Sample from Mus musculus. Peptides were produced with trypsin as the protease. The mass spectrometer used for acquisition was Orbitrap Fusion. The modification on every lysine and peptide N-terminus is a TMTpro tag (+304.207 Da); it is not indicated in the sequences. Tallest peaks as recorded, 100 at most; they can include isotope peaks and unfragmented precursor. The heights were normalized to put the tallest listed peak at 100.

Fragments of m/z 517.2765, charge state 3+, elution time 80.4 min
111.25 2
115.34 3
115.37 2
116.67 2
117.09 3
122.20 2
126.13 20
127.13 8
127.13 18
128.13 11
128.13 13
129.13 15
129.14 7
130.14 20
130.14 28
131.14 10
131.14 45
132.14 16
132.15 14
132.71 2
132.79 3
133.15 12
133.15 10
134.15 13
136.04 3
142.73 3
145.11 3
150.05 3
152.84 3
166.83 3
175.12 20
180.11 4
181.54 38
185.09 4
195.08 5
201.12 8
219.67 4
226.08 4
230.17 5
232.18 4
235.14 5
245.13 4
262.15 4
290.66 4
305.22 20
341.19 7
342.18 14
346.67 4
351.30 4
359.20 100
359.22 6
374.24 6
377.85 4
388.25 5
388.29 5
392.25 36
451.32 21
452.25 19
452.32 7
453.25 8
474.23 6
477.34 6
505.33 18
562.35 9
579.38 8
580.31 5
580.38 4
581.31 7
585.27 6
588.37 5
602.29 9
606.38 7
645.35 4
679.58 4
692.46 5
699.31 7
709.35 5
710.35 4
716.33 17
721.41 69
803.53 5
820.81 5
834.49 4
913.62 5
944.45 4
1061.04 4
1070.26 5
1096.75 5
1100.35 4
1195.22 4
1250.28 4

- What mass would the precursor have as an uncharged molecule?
  A neutral mass of 1548.808 Da follows from (m/z − 1.00728) × 3.

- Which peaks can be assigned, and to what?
  - 175.12: y1
- 262.15: y2
- 359.20: y3
- 180.11: y3 2+
- 474.23: y4
- 602.29: y5
- 716.33: y6
- 944.45: y8
- 392.25: b1
- 505.33: b2
- 606.38: b3
- 721.41: b4
- 834.49: b5
- 245.13: y2-NH3
- 341.19: y3-H2O
- 342.18: y3-NH3
- 585.27: y5-NH3
- 699.31: y6-NH3
- 588.37: b3-H2O
- 477.34: a2
- 185.09: int PS
- 305.22: intact tag
- 126.13: reporter
- 127.13: reporter
- 127.13: reporter
- 128.13: reporter
- 128.13: reporter
- 129.13: reporter
- 129.14: reporter
- 130.14: reporter
- 130.14: reporter
- 131.14: reporter
- 131.14: reporter
- 132.14: reporter
- 132.15: reporter
- 133.15: reporter
- 133.15: reporter
- 134.15: reporter

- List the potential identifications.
  SLTDLNQDPSR - 0.99